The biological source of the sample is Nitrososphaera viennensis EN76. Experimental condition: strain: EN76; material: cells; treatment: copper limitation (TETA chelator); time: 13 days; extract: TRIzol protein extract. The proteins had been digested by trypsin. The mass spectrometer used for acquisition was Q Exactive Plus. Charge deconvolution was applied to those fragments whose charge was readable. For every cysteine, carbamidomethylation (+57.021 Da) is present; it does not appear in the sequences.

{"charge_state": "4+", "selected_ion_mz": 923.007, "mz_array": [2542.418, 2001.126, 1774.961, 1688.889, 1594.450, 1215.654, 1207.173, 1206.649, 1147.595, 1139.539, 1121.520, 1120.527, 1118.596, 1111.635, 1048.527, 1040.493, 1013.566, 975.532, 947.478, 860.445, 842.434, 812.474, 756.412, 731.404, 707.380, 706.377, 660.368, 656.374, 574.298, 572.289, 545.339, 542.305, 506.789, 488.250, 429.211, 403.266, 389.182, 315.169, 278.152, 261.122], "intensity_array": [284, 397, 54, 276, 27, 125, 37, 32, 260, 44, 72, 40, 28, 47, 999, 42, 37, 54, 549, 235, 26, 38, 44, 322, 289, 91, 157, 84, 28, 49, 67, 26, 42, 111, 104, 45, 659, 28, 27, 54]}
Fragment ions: 261.12 -> internal PY; 403.27 -> y4; 429.21 -> internal PPYA; 506.79 -> b9 2+; 545.34 -> y6; 572.29 -> b5; 574.30 -> y12 2+; 660.37 -> y7; 731.40 -> y8; 756.41 -> b7; 842.43 -> y9-H2O; 860.45 -> y9; 947.48 -> y10; 1048.53 -> y11; 1111.64 -> b10; 1147.60 -> y12; 1206.65 -> b22-NH3 2+; 1688.89 -> y17; 2001.13 -> b18; 2542.42 -> b23
Best match: VITEELAKQVLTEYGVKVPPYALVTSEADAAGKAK
Estimated confidence: probable
Modifications: none | Formula: C167H274N40O53 | Calculated mass: 3687.9975 Da | Matched intensity: 68% | Protein: CoA-binding protein (NVIE_003120, A0A060HMT2) | Residues: 20-54 | Stretches of unproven order: V1-E5, L6-A7, K8-Q9, L11-V18, P19-L23, G32-K35